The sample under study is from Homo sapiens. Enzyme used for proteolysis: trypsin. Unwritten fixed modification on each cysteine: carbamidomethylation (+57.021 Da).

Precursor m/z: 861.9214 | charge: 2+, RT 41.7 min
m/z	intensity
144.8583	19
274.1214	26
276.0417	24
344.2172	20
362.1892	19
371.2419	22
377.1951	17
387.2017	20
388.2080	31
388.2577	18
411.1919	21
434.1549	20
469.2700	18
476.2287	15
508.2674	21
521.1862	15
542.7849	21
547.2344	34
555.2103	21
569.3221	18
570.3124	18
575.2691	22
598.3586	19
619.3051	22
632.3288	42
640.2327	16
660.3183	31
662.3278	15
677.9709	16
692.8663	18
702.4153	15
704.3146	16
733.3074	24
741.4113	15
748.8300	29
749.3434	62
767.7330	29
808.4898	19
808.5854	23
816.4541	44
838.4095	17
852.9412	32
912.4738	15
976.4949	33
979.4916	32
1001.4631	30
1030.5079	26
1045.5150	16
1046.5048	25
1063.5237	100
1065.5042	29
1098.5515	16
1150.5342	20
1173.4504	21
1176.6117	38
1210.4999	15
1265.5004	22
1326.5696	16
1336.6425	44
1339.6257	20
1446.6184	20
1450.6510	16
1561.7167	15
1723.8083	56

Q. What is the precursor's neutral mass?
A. Subtract 1.00728 from the m/z and multiply the result by 2: 1721.828 Da.

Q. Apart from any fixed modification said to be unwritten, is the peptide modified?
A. Modifications to report: none.

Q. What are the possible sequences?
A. ILCCISCNSNIQIK (confident)

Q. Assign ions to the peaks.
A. 387.2017: b3+ | 388.2577: y3+ | 434.1549: LCC internal | 521.1862: CCIS internal | 547.2344: b4+ | 598.3586: y5-NH3+ | 632.3288: a5+ | 660.3183: b5+ | 702.4153: y6+ | 748.8300: y12++ | 816.4541: y7+ | 976.4949: y8+ | 1045.5150: y9-H2O+ | 1046.5048: y9-NH3+ | 1063.5237: y9+ | 1176.6117: y10+ | 1336.6425: y11+ | 1446.6184: b12-NH3+

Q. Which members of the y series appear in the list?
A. y3, y6, y7, y8, y9, y10, y11 and y12.

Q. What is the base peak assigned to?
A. m/z: 1063.5237 | Ion: y9+ | Description: the last 9 residues (SCNSNIQIK), charge 1+

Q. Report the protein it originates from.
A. Nuclear pore complex protein Nup205 (NUP205, Q92621), residues 919 to 932.